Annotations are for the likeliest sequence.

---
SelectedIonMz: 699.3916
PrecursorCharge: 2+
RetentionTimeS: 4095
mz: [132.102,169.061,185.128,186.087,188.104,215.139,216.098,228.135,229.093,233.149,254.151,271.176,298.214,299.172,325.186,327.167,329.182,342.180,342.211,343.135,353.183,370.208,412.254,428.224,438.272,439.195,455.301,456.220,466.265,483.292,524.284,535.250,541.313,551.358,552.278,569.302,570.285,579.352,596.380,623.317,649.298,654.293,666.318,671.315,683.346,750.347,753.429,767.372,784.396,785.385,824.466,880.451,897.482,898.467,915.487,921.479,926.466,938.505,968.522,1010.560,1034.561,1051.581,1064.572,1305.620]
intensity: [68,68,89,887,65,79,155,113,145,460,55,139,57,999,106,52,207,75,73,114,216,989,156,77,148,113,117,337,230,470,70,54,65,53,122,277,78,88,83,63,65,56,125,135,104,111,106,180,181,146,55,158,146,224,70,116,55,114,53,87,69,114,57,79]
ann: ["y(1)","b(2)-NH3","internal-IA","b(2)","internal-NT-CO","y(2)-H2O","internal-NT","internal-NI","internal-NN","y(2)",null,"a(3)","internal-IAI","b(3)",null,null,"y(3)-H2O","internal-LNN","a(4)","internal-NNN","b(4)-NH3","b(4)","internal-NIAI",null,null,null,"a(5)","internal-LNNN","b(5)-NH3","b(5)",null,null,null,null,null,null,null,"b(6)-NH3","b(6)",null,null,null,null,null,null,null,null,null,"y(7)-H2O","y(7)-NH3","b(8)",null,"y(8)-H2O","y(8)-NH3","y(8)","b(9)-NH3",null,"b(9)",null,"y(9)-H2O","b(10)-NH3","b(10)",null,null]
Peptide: ANIAILNNNLNTL
Match probability: 98%
Modifications: none
Chemical formula: C60H104N18O20
Precursor mass error: +0.9 ppm
Share of listed intensity explained: 75%
Bonds covered: 10 of 12
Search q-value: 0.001
Observed mass: 1396.769 Da
Residues whose order the peaks leave open: A1-N2

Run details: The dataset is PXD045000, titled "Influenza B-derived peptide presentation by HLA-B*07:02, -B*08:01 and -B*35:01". Organism(s): Homo sapiens. Experimental condition: strain: C1R.B*07:02; material: B-lymphoblastoid cells; genotype: transfected with HLA-B*07:02; treatment: uninfected; extract: HLA class I peptides immunopurified with W6/32 antibody; fraction: pool 5. These peptides were analyzed without prior protease digestion. Mass spectrometer used: Q Exactive.